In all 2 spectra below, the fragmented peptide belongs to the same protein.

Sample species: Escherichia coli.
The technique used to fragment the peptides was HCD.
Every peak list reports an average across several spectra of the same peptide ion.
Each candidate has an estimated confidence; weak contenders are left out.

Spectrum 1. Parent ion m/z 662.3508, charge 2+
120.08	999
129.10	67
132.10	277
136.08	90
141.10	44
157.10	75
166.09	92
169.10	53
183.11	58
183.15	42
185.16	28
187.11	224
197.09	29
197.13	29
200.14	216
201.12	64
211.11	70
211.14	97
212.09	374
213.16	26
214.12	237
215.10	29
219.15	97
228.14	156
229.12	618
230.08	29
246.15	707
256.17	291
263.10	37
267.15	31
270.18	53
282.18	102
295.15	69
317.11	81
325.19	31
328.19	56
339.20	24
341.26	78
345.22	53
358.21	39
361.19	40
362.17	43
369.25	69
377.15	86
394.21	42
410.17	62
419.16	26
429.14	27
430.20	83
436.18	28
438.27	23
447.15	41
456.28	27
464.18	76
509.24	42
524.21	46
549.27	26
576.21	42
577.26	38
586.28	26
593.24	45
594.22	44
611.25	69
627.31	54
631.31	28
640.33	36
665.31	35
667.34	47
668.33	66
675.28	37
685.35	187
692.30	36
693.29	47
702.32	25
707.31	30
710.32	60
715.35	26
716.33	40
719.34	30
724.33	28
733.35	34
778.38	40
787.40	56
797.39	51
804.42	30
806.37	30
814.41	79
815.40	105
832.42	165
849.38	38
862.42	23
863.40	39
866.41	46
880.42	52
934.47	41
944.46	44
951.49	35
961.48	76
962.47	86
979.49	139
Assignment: VGVLSNDFFVNL
Conf.: 99%
Annotation:
mz,ion
120.08,imm. F
246.15,y_2
229.12,y_2-NH3
256.17,b_3
132.10,y_1
214.12,internal-VN
685.35,b_7
832.42,b_8
228.14,y_2-H2O
979.49,b_9
815.40,b_8-NH3
962.47,b_9-NH3
377.15,internal-NDF
430.20,internal-LSND
317.11,internal-SND
814.41,b_8-H2O
341.26,a_4
464.18,internal-SNDF
961.48,b_9-H2O
157.10,b_2
295.15,internal-FF
369.25,b_4
129.10,a_2
668.33,b_7-NH3
201.12,internal-LS
410.17,internal-DFF
183.11,internal-LS-H2O
328.19,y_3-NH3
270.18,internal-GVL
345.22,y_3
667.34,b_7-H2O
524.21,internal-NDFF
509.24,internal-DFFV
394.21,internal-FFV
361.19,internal-FVN
263.10,internal-DF
951.49,a_9
267.15,internal-FF-CO
804.42,a_8
230.08,internal-ND
185.16,internal-VL-CO
456.28,b_5
213.16,internal-VL
438.27,b_5-H2O

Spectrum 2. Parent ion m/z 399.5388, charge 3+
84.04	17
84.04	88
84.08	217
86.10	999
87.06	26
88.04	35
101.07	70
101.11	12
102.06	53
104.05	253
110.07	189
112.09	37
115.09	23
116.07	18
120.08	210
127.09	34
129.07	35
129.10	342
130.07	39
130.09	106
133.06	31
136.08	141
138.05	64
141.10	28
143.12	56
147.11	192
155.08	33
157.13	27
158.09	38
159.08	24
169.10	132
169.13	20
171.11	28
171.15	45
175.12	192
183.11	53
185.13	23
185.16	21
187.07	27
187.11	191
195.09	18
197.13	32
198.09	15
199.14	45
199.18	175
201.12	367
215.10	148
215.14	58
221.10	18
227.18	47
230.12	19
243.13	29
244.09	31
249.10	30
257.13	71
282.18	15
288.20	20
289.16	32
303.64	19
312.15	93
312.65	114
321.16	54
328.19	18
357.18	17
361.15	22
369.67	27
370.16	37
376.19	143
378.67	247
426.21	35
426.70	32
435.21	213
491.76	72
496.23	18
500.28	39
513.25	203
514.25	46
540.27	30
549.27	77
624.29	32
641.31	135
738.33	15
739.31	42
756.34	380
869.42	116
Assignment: VDLLN(deam)QHSNR
Conf.: 99%
Annotation:
mz,ion
86.10,imm. L/I
756.34,y_6
378.67,y_6(2+)
435.21,y_7(2+)
513.25,y_4
175.12,y_1
187.11,a_2
110.07,imm. H
199.18,internal-LL-CO
215.10,b_2
376.19,y_3
641.31,y_5
869.42,y_7
312.65,y_5-NH3(2+)
312.15,y_5-H2O(2+)
84.04,imm. Q-NH3
549.27,y_9(2+)
491.76,y_8(2+)
257.13,y_4(2+)
101.07,imm. Q
321.16,y_5(2+)
227.18,internal-LL
514.25,y_4+i
739.31,y_6-NH3
158.09,y_1-NH3
370.16,y_6-NH3(2+)
112.09,imm. R-NH3
426.21,y_7-H2O(2+)
88.04,imm. D
624.29,y_5-NH3
426.70,y_7-NH3(2+)
289.16,y_2
244.09,internal-N(deam)Q
540.27,y_9-H2O(2+)
369.67,y_6-H2O(2+)
87.06,imm. N
496.23,y_4-NH3
328.19,b_3
357.18,internal-LN(deam)Q
738.33,y_6-H2O

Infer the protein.
Catalase-peroxidase (katG, P13029).

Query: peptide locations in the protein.
VDLLNQHSNR (43-52), VGVLSNDFFVNL (635-646).

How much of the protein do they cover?
22 of its 726 residues (3%).